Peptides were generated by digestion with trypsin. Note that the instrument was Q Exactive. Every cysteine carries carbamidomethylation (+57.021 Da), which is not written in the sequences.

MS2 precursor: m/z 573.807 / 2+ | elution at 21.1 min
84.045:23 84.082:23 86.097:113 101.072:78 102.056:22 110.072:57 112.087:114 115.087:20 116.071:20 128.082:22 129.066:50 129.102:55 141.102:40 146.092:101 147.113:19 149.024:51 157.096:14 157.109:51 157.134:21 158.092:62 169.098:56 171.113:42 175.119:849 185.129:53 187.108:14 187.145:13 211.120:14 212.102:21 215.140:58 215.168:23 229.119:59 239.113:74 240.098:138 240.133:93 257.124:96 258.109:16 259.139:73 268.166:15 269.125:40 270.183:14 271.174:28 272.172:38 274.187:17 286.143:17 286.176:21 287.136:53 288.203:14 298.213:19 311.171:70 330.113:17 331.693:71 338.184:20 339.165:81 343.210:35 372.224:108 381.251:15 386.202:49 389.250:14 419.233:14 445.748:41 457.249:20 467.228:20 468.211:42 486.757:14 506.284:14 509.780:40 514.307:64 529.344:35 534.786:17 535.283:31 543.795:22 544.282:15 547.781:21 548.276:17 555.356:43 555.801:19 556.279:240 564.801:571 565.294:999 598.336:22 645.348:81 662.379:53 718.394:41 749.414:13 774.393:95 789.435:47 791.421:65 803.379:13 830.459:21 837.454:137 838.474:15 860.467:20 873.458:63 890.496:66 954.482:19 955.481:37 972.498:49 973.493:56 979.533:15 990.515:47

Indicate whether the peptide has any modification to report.
Nope.

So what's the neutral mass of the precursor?
1145.599 Da, i.e. (m/z − 1.00728) × 2.

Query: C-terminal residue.
That is arginine (R).

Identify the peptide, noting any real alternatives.
QQVEMSLRR
Chance of being right: 95%
Other possibilities: none

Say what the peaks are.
{"84.045": "immonium E-H2O", "86.097": "immonium L/I", "101.072": "a1", "102.056": "immonium E", "112.087": "immonium R-NH3", "157.109": "y1-H2O", "158.092": "y1-NH3", "175.119": "y1", "229.119": "internal VE", "239.113": "b2-H2O", "240.098": "b2-NH3", "257.124": "b2", "331.693": "y5^2", "338.184": "b3-H2O", "339.165": "b3-NH3", "445.748": "y7^2", "467.228": "b4-H2O", "468.211": "b4-NH3", "486.757": "b8^2", "509.780": "y8^2", "514.307": "y4-NH3", "564.801": "precursor-H2O^2", "565.294": "precursor-NH3^2", "645.348": "y5-NH3", "662.379": "y5", "774.393": "y6-NH3", "791.421": "y6", "873.458": "y7-NH3", "890.496": "y7", "954.482": "b8-H2O", "955.481": "b8-NH3", "972.498": "b8", "973.493": "b8+i"}

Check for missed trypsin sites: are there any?
missed=1; after R8.

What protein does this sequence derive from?
Oxidoreductase, NAD(P)-binding domain (FRAAL1839, Q0RPP1), residues 125 to 133.

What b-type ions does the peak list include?
b2 and b8.

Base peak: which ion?
m/z 565.294 represents precursor-NH3^2, namely the whole peptide after loss of ammonia.